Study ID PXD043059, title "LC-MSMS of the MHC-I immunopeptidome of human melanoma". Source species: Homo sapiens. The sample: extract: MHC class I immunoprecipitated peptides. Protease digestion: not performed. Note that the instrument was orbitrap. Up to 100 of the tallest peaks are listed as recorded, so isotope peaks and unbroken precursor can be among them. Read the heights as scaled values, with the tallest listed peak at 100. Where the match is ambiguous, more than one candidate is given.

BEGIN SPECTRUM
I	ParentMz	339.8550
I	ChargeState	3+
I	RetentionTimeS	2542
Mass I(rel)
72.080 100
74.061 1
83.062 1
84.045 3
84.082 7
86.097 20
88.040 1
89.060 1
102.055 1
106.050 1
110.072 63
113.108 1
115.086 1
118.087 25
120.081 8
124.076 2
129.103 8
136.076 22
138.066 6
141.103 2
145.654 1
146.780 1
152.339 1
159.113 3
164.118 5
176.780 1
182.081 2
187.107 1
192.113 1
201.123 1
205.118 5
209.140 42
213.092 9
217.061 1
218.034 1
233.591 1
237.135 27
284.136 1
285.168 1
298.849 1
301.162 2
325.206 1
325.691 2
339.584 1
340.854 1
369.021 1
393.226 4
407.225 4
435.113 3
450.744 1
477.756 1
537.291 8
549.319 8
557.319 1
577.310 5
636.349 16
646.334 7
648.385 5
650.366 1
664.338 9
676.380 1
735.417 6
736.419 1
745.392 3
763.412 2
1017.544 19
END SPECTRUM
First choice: HVGSRLYSV
How sure: confident
Mods: none
Formula: C45H72N14O13
Calculated monoisotopic mass: 1016.5403 Da
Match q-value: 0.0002
From protein: Filamin-A (FLNA, P21333)
Protein positions: 2608-2616
Neutral mass: 1016.543 Da
Fragment assignments:
mz,ion
118.087,y1
205.118,y2
237.135,b2
537.291,b5
650.366,b6
325.691,b6^2
407.225,b7^2
450.744,b8^2
187.107,y2-H2O
763.412,y7-H2O
209.140,a2
1017.544,precursor
301.162,int(GSR)
72.080,imm. V
86.097,imm. L/I
110.072,imm. H
136.076,imm. Y